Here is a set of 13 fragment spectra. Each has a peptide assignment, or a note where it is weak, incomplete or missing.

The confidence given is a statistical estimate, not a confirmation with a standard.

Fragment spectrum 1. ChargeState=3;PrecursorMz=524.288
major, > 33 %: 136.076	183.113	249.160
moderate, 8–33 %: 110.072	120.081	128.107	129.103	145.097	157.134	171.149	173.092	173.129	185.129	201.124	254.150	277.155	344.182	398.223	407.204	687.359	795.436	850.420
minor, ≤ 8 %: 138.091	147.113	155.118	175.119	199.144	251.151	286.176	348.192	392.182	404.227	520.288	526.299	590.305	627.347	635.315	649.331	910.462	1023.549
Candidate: VTAIYIDPATHLQ(deam)K (prob. 95%)
Monoisotopic mass: 1569.8403 Da | Backbone bonds with an ion: 7 of 13 | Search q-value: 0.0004 | Organism: Rattus norvegicus
Peak annotations:
110.072 → immonium H
129.103 → y1-H2O
136.076 → immonium Y
145.097 → TA-CO internal
147.113 → y1
157.134 → AI-CO internal
173.092 → TA internal
173.129 → a2
183.113 → b2-H2O
185.129 → AI internal
201.124 → b2
249.160 → IY-CO internal
251.151 → HL internal
254.150 → b3-H2O
277.155 → IY internal
286.176 → TAI internal
348.192 → AIY internal
392.182 → YID internal
398.223 → y7^2+
407.204 → PATH internal
520.288 → PATHL internal
526.299 → y4
627.347 → y5
649.331 → PATHLQ(deam) internal
795.436 → y7
910.462 → y8
1023.549 → y9

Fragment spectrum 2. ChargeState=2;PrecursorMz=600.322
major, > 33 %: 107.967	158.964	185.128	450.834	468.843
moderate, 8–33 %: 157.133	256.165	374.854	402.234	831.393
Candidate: LAALGGNSNPSAK (prob. 90%)
Monoisotopic mass: 1198.6306 Da | Backbone bonds with an ion: 4 of 12 | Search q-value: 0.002 | Peptide ends: one end was not made by the enzyme
Peak annotations:
157.133 → a2
185.128 → b2
256.165 → b3
402.234 → y4
831.393 → y9

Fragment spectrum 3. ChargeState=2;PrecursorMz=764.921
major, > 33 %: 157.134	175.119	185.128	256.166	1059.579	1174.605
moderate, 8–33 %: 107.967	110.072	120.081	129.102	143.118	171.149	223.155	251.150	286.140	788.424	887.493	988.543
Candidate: LAAVDATVNQ(deam)VLASR (prob. 55%) / LAAVDATVN(deam)QVLASR (prob. 40%)
Organism: Rattus norvegicus
Peak annotations under the best match:
157.134 → a2
175.119 → y1
185.128 → b2
256.166 → b3
286.140 → AVD internal
788.424 → y7
887.493 → y8
988.543 → y9
1059.579 → y10
1174.605 → y11

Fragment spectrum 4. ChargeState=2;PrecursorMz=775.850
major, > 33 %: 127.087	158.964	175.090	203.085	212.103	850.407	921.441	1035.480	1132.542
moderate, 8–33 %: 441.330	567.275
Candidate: AMSEPNAGSDVVSMR (prob. 90%)
Monoisotopic mass: 1549.6865 Da | Backbone bonds with an ion: 5 of 14 | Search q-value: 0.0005 | Organism: Rattus norvegicus | Peptide ends: one end was not made by the enzyme
Peak annotations:
175.090 → a2
203.085 → b2
212.103 → PN internal
850.407 → y8
921.441 → y9
1035.480 → y10
1132.542 → y11

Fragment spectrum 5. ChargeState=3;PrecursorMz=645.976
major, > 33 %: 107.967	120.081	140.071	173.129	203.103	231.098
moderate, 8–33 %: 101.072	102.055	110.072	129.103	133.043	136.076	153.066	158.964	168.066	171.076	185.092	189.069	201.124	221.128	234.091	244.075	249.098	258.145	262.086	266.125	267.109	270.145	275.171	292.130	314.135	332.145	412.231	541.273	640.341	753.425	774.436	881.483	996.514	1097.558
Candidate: TETVC(cam)TFTDGALVQ(deam)HQK (prob. 99%)
Monoisotopic mass: 1934.9044 Da | Backbone bonds with an ion: 10 of 16 | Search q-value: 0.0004 | Organism: Rattus norvegicus
Peak annotations:
101.072 → immonium Q
102.055 → immonium E
110.072 → immonium H
120.081 → immonium F
129.103 → y1-H2O
133.043 → immonium C(cam)
173.129 → TV-CO internal
201.124 → TV internal
203.103 → a2
231.098 → b2
234.091 → C(cam)T-CO internal
244.075 → C(cam)T-H2O internal
258.145 → y2-NH3
262.086 → C(cam)T internal
266.125 → HQ internal
267.109 → Q(deam)H internal
275.171 → y2
314.135 → b3-H2O
332.145 → b3
412.231 → y3
541.273 → y4
640.341 → y5
753.425 → y6
881.483 → y8
996.514 → y9
1097.558 → y10

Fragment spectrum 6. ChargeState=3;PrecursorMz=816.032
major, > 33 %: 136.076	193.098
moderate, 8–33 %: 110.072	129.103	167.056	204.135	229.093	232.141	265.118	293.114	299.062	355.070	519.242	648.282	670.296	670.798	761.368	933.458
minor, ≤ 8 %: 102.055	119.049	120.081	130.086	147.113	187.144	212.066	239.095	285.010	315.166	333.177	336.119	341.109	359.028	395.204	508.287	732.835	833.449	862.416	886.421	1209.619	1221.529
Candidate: GYDYGPHFQGVYEATLEGEQ(deam)GK (prob. 90%)
Monoisotopic mass: 2445.0761 Da | Backbone bonds with an ion: 10 of 21 | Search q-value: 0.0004 | Organism: Rattus norvegicus
Peak annotations:
102.055 → immonium E
110.072 → immonium H
120.081 → immonium F
129.103 → y1-H2O
130.086 → y1-NH3
136.076 → immonium Y
147.113 → y1
193.098 → a2
204.135 → y2
265.118 → YE-CO internal
293.114 → YE internal
315.166 → y3-H2O
333.177 → y3
336.119 → b3
519.242 → y5
648.282 → y6
761.368 → y7
862.416 → y8
933.458 → y9
1221.529 → b11

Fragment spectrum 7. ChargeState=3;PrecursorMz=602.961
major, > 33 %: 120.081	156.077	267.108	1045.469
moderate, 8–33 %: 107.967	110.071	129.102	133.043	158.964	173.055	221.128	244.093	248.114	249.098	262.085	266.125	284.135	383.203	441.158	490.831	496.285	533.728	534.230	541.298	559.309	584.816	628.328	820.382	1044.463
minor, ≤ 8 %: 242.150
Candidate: KTETVC(cam)TFTDGALVQH (prob. 90%)
Monoisotopic mass: 1805.8618 Da | Backbone bonds with an ion: 6 of 15 | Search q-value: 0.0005 | Organism: Rattus norvegicus | Peptide ends: one end was not made by the enzyme
Peak annotations:
110.071 → immonium H
120.081 → immonium F
133.043 → immonium C(cam)
156.077 → y1
173.055 → DG internal
242.150 → GAL internal
244.093 → DGA internal
262.085 → C(cam)T internal
266.125 → y2-H2O
267.108 → y2-NH3
284.135 → y2
383.203 → y3
496.285 → y4
541.298 → b5-H2O
559.309 → b5
820.382 → b7

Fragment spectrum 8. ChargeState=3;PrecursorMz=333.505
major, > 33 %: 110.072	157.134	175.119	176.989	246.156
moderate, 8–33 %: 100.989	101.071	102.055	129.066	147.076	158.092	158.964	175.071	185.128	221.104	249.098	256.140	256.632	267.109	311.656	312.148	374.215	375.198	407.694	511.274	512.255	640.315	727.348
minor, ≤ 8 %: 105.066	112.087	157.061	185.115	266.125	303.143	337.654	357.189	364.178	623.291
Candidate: ALSSQHQ(deam)AR (prob. 60%) / ALSSQ(deam)HQAR (prob. 40%)
Organism: Rattus norvegicus
Peak annotations under the best match:
101.071 → immonium Q
110.072 → immonium H
112.087 → immonium R-NH3
147.076 → SS-CO internal
157.061 → SS-H2O internal
157.134 → a2
158.092 → y1-NH3
175.071 → SS internal
175.119 → y1
185.128 → b2
246.156 → y2
256.632 → y4^2+
266.125 → QH internal
267.109 → HQ(deam) internal
312.148 → y5-NH3^2+
357.189 → y3-H2O
364.178 → y6^2+
375.198 → y3
407.694 → y7^2+
512.255 → y4
623.291 → y5-NH3
640.315 → y5
727.348 → y6

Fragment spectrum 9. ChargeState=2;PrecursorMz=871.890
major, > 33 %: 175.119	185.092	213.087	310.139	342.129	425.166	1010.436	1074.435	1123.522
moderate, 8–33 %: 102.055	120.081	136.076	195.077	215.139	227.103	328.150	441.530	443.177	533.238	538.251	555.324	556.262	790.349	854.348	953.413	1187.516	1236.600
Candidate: DPETLLGYSM(ox)VGC(cam)Q(deam)R (prob. 95%)
Monoisotopic mass: 1741.7651 Da | Backbone bonds with an ion: 7 of 14 | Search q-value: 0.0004 | Organism: Rattus norvegicus
Peak annotations:
102.055 → immonium E
136.076 → immonium Y
175.119 → y1
185.092 → a2
195.077 → b2-H2O
213.087 → b2
215.139 → TL internal
227.103 → PE internal
310.139 → PET-H2O internal
328.150 → PET internal
342.129 → b3
425.166 → b4-H2O
443.177 → b4
538.251 → b5-H2O
556.262 → b5
790.349 → y7-CH4SO
854.348 → y7
953.413 → y8-CH4SO
1010.436 → y9-CH4SO
1074.435 → y9
1123.522 → y10-CH4SO
1187.516 → y10
1236.600 → y11-CH4SO

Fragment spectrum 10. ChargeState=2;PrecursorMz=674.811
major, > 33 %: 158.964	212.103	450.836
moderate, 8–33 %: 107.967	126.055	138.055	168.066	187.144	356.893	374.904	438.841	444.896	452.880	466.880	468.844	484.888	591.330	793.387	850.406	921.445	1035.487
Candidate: SEPNAGSDVVSMR (prob. 90%)
Monoisotopic mass: 1347.6089 Da | Backbone bonds with an ion: 5 of 12 | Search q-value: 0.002 | Organism: Rattus norvegicus | Peptide ends: one end was not made by the enzyme
Peak annotations:
591.330 → y5
793.387 → y7
850.406 → y8
921.445 → y9
1035.487 → y10

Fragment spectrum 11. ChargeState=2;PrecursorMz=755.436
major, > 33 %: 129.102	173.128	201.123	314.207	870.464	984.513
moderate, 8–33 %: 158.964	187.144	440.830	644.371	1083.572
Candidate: SILLVNPEGPTLTR (prob. 90%)
Monoisotopic mass: 1508.8562 Da | Backbone bonds with an ion: 6 of 13 | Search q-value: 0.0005 | Organism: Rattus norvegicus | Peptide ends: one end was not made by the enzyme
Peak annotations:
173.128 → a2
201.123 → b2
314.207 → b3
644.371 → y6
870.464 → y8
984.513 → y9
1083.572 → y10

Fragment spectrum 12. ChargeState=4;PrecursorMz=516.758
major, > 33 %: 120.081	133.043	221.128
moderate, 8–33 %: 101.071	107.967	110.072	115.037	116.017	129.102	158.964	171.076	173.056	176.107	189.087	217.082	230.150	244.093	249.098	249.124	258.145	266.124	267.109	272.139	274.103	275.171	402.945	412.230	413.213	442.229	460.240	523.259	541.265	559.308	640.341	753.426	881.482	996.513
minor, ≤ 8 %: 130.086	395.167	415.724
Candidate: KTETVC(cam)TFTDGALVQ(deam)HQK (prob. 95%)
Monoisotopic mass: 2062.9994 Da | Backbone bonds with an ion: 9 of 17 | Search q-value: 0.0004 | Organism: Rattus norvegicus
Peak annotations:
101.071 → immonium Q
110.072 → immonium H
120.081 → immonium F
129.102 → y1-H2O
130.086 → y1-NH3
133.043 → immonium C(cam)
173.056 → DG internal
189.087 → TD-CO internal
217.082 → TD internal
221.128 → TF-CO internal
230.150 → b2
244.093 → DGA internal
249.124 → TF internal
258.145 → y2-NH3
266.124 → HQ internal
267.109 → Q(deam)H internal
274.103 → TDG internal
275.171 → y2
395.167 → Q(deam)HQ internal
412.230 → y3
442.229 → b4-H2O
460.240 → b4
523.259 → y4-H2O
559.308 → b5
640.341 → y5
753.426 → y6
881.482 → y8
996.513 → y9

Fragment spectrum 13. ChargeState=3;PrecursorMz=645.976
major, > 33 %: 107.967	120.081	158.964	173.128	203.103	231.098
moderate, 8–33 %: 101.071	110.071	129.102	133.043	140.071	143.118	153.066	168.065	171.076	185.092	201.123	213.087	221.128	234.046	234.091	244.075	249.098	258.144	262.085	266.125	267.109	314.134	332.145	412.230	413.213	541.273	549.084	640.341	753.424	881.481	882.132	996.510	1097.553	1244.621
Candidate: TETVC(cam)TFTDGALVQHQ(deam)K (prob. 50%) / TETVC(cam)TFTDGALVQ(deam)HQK (prob. 45%)
Organism: Rattus norvegicus
Peak annotations under the best match:
101.071 → immonium Q
110.071 → immonium H
120.081 → immonium F
129.102 → y1-H2O
133.043 → immonium C(cam)
203.103 → a2
213.087 → b2-H2O
231.098 → b2
258.144 → y2-H2O
314.134 → b3-H2O
332.145 → b3
413.213 → y3
541.273 → y4
640.341 → y5
753.424 → y6
881.481 → y8
996.510 → y9
1097.553 → y10
1244.621 → y11

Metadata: The analysed material came from Rattus norvegicus. Protease used: trypsin.